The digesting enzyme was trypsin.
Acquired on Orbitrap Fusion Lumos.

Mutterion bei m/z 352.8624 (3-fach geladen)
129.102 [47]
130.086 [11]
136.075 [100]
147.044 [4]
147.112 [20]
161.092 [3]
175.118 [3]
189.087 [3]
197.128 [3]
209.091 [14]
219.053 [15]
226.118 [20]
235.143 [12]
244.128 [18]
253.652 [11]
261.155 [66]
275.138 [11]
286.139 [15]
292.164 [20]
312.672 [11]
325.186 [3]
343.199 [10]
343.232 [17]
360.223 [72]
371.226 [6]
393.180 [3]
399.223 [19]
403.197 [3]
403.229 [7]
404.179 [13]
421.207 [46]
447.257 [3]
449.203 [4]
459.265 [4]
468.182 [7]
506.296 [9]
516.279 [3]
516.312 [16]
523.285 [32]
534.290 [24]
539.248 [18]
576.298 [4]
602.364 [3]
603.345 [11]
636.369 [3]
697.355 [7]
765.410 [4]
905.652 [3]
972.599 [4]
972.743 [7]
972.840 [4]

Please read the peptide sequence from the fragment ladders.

Since the precursor at m/z 352.8624 has charge 3+, its neutral mass is 1055.565 Da.

Here is the y series, read from the C-terminus and starting from water plus a proton (19.018):
y1 147.112: +128.094 = K
y2 261.155: +114.043 = N
y3 360.223: +99.068 = V
y4 523.285: +163.062 = Y
y5 636.369: +113.084 = L/I
y6 765.410: +129.041 = E
From the last y ion to the intact peptide (MH+): 291.16 = a gap, perhaps K + Y

b ions: N-terminus first, starting mass one proton (1.007):
b2 292.164: +291.157 = a gap, perhaps K + Y
b3 421.207: +129.043 = E
b4 534.290: +113.083 = L/I
b5 697.355: +163.065 = Y
MH+ minus water minus the last b ion: 341.21 = residues not identified by this step

Together the steps give {291.157}ELYVNK, with each open stretch written as its mass. Leu and Ile weigh the same, so both are written L.

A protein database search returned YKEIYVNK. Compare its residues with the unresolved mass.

The gap of 291.157 is YK, calculated 291.158.
Peptide mass: 1055.565 Da (calculated).

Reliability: 0.99
Matched peaks:
147.112 y1
261.155 y2
360.223 y3
523.285 y4
636.369 y5
765.410 y6
447.257 y7++
292.164 b2
421.207 b3
534.290 b4
697.355 b5
129.102 y1-H2O
130.086 y1-NH3
244.128 y2-NH3
343.199 y3-NH3
275.138 b2-NH3
403.197 b3-H2O
404.179 b3-NH3
516.279 b4-H2O
506.296 a4
371.226 int KEI
136.075 immonium Y